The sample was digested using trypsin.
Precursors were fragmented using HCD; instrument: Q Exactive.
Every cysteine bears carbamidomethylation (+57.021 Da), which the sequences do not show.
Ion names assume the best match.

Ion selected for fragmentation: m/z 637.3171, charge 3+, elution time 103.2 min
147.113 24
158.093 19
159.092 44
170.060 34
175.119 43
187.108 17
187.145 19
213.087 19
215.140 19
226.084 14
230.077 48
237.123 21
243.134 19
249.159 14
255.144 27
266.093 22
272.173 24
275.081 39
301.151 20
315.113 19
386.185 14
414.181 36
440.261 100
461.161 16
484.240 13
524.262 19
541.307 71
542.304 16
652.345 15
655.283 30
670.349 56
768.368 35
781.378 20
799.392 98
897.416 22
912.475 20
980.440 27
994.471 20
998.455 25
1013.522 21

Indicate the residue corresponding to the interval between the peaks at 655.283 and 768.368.
Measured gap 113.085 versus residue mass 113.084: a match to leucine or isoleucine (L/I).

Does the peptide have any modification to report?
Modifications to report: none.

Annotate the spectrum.
175.119  y1
272.173  y2
440.261  y4
541.307  y5
670.349  y6
799.392  y7
912.475  y8
1013.522  y9
315.113  b3
414.181  b4
655.283  b7
768.368  b8
897.416  b9
998.455  b10
158.093  y1-NH3
255.144  y2-NH3
652.345  y6-H2O
781.378  y7-H2O
980.440  b10-H2O
386.185  a4
187.145  int(TL-CO)
215.140  int(TL)
243.134  int(LE)
484.240  int(PSGLE)

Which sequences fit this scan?
CPGVPSGLETLEETPAPR
ID confidence: near certain, 99%

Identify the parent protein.
Sulfotransferase 1A1 (Sult1a1, P17988), residues 82 to 99.

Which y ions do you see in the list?
y1, y2, y4, y5, y6, y7, y8 and y9.

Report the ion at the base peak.
What appears at m/z 440.261 is y4, namely the last 4 residues (PAPR), charge 1+.